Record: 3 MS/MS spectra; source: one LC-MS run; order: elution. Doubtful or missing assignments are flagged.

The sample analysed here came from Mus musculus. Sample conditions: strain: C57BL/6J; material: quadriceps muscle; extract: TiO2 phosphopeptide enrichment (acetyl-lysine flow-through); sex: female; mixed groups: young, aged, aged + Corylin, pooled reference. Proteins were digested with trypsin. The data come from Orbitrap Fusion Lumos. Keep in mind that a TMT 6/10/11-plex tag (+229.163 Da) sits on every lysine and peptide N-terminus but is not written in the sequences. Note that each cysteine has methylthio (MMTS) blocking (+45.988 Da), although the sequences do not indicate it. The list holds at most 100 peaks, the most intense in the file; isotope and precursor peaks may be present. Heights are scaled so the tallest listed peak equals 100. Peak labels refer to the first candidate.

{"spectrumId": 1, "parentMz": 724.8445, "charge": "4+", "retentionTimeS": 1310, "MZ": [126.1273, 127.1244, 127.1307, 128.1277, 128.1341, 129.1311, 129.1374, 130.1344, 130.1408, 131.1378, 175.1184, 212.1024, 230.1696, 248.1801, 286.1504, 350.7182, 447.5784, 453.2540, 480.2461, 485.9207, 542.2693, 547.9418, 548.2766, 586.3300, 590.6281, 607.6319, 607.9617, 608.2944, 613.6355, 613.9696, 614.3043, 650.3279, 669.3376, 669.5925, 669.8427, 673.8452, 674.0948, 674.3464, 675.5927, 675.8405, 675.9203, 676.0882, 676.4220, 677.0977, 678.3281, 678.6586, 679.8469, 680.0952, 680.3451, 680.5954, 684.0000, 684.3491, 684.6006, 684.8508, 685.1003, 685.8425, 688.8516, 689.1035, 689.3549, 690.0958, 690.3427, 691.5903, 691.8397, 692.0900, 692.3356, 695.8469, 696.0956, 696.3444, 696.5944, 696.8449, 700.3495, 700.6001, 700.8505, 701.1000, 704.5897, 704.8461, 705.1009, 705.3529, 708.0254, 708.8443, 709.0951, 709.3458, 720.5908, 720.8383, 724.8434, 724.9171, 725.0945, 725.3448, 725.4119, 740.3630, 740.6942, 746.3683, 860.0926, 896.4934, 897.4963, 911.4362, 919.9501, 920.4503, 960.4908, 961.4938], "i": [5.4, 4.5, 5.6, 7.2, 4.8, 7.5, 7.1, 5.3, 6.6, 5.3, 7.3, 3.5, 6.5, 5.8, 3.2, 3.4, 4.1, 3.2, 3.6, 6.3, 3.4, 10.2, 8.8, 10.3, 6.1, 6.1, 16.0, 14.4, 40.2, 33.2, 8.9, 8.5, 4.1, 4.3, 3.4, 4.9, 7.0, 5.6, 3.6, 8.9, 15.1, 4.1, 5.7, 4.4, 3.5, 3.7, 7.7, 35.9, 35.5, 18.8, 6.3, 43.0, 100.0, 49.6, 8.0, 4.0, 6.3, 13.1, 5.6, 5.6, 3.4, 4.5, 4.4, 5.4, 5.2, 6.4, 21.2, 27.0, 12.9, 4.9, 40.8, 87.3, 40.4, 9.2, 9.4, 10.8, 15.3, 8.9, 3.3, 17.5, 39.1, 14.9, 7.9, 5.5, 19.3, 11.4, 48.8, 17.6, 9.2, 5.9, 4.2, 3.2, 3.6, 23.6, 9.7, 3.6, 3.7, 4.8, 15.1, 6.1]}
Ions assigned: 175.1184: y1 +R; 650.3279: y5; 960.4908: y8 +PNV; 447.5784: b9^3; 485.9207: b10^3 +D; 547.9418: b12^3 +GE; 590.6281: b13^3 +Q; 286.1504: y2-NH3; 586.3300: y5-CH4SO; 896.4934: y8-CH4SO; 919.9501: b14-H3PO4^2; 700.3495: precursor-H3PO4^4; 708.8443: precursor-CH4SO^4; 720.5908: precursor-NH3^4; 724.8434: precursor^4; 230.1696: tag ion; 126.1273: reporter ion; 127.1244: reporter ion; 127.1307: reporter ion; 128.1277: reporter ion; 128.1341: reporter ion; 129.1311: reporter ion; 129.1374: reporter ion; 130.1344: reporter ion; 130.1408: reporter ion; 131.1378: reporter ion; 548.2766: b12^3+i; 700.6001: precursor-H3PO4^4+i; 700.8505: precursor-H3PO4^4+2i; 701.1000: precursor-H3PO4^4+3i; 709.0951: precursor-CH4SO^4+i; 709.3458: precursor-CH4SO^4+2i; 720.8383: precursor-NH3^4+i; 725.0945: precursor^4+i; 725.3448: precursor^4+2i; 897.4963: y8-CH4SO+i; 920.4503: b14-H3PO4^2+i; 961.4938: y8+i
Best match: ARPESERERDGEQS[Phospho]PNVSLM[Oxidation]QR (confidence 90%)
Mods: phosphorylation on S14 and oxidation on M20
Monoisotopic mass: 2895.3497 Da
Source protein: DDB1- and CUL4-associated factor 6 (Dcaf6, Q9DC22)
Residues: 323-344
Residues the ladder does not order: A1-R9, G11-E12, P15-V17, S18-Q21

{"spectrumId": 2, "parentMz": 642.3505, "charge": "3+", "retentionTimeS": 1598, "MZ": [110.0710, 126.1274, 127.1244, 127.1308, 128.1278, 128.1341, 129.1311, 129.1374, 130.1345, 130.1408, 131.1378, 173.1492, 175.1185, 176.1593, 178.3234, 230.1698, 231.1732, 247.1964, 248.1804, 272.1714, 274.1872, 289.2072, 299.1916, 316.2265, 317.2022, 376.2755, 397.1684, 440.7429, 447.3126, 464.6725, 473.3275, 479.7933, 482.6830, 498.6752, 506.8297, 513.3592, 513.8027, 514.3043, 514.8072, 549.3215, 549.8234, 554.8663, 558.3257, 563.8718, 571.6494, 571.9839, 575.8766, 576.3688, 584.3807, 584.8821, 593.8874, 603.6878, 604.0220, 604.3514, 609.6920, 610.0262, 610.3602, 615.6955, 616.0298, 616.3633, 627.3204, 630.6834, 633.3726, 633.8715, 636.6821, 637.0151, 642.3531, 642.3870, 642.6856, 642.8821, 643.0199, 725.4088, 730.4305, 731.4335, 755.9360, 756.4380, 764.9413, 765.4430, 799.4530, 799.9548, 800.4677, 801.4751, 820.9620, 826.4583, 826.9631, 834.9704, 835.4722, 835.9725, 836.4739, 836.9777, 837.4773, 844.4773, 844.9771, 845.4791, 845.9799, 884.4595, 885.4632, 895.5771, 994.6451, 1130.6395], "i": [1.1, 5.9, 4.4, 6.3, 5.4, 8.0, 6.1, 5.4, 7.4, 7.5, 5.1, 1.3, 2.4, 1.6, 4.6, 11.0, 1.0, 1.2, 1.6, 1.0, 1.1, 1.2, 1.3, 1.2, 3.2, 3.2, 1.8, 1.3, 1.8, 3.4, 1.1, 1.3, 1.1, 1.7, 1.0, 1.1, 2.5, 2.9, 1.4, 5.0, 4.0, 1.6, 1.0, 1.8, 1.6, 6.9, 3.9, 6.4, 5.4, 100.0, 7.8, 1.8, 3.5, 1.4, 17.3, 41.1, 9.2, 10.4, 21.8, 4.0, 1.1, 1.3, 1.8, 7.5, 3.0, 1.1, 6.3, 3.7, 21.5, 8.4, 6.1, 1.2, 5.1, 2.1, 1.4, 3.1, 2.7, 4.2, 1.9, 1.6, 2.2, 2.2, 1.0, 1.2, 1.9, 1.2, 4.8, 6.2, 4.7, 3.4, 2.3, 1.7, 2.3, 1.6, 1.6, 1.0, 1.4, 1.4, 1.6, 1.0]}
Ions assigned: 376.2755: y1 +K; 447.3126: y2 +A; 633.3726: y4 +GE; 730.4305: y5 +P; 317.2022: b1 +S; 799.4530: y6-H3PO4; 755.9360: y11-H3PO4^2; 549.3215: b7-H3PO4^2; 289.2072: a1; 609.6920: precursor-H3PO4^3; 642.3531: precursor^3; 230.1698: tag ion; 126.1274: reporter ion; 127.1244: reporter ion; 127.1308: reporter ion; 128.1278: reporter ion; 128.1341: reporter ion; 129.1311: reporter ion; 129.1374: reporter ion; 130.1345: reporter ion; 130.1408: reporter ion; 131.1378: reporter ion; 231.1732: tag ion+i; 549.8234: b7-H3PO4^2+i; 731.4335: y5+i
Best match: SPGEAKS[Phospho]PGEAK (confidence 70%); alternatively S[Phospho]PGEAKSPGEAK (confidence 20%)
The site of the modification is ambiguous.
Source protein: Neurofilament heavy polypeptide (Nefh, P19246)

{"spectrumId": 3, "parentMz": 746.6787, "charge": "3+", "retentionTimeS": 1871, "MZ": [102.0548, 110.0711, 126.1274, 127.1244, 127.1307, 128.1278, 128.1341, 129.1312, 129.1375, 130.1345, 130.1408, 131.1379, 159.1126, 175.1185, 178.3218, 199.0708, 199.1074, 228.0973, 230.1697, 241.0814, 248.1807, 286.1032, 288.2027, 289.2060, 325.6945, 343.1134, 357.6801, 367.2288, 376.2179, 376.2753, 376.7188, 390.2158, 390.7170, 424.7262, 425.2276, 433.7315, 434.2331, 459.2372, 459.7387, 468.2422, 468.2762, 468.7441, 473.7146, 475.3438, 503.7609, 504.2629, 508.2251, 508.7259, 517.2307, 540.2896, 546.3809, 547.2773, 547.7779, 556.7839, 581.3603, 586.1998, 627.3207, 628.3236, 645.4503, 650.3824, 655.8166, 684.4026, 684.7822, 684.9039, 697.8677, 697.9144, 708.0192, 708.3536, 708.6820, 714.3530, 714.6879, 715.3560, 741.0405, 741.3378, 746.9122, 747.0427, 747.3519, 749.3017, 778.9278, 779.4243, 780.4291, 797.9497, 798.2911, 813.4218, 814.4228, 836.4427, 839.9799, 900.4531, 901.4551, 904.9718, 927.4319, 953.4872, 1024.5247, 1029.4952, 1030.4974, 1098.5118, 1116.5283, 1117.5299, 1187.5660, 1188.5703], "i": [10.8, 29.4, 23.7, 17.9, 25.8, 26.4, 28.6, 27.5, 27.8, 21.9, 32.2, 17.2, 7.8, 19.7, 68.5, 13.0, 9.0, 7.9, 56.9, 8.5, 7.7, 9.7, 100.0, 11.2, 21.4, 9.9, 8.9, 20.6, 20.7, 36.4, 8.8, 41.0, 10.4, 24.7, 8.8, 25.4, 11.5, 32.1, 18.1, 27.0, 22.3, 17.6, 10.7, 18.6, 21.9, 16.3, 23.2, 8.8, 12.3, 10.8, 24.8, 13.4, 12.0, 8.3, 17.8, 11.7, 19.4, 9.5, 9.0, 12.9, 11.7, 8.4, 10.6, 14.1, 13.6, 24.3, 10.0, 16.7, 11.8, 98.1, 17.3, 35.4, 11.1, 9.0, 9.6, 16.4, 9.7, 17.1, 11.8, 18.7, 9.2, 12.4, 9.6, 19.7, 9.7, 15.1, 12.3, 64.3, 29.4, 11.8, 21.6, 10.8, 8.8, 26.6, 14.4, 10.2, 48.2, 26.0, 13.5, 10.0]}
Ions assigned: 175.1185: y1 +R; 288.2027: y2 +I; 540.2896: y4 +HD; 627.3207: y5 +S; 714.3530: y6 +S; 357.6801: y6^2; 813.4218: y7 +V; 900.4531: y8 +S; 1029.4952: y9 +E; 1116.5283: y10 +S; 1187.5660: y11 +A; 367.2288: b1 +H; 468.2762: b2 +T; 581.3603: b3 +L; 1098.5118: y10-H2O; 650.3824: b4-H3PO4; 325.6945: b4-H3PO4^2; 779.4243: b5-H3PO4; 390.2158: b5-H3PO4^2; 433.7315: b6-H3PO4^2; 473.7146: b6-H2O^2; 953.4872: b7-H3PO4; 517.2307: b7-H2O^2; 1024.5247: b8-H3PO4; 102.0548: immonium E; 110.0711: immonium H; 230.1697: tag ion; 126.1274: reporter ion; 127.1244: reporter ion; 127.1307: reporter ion; 128.1278: reporter ion; 128.1341: reporter ion; 129.1312: reporter ion; 129.1375: reporter ion; 130.1345: reporter ion; 130.1408: reporter ion; 131.1379: reporter ion; 289.2060: y2+i; 390.7170: b5-H3PO4^2+i; 434.2331: b6-H3PO4^2+i; 628.3236: y5+i; 715.3560: y6+i; 780.4291: b5-H3PO4+i; 814.4228: y7+i; 901.4551: y8+i; 1030.4974: y9+i; 1117.5299: y10+i; 1188.5703: y11+i
Best match: HTLS[Phospho]ESSASESVSSHDIR (confidence 98%)
Mods: phosphorylation on S4
Monoisotopic mass: 2237.0164 Da
Source protein: Serine/threonine/tyrosine-interacting-like protein 2 (Styxl2, Q148W8)
Residues: 426-443
Residues the ladder does not order: S4-S7, H15-D16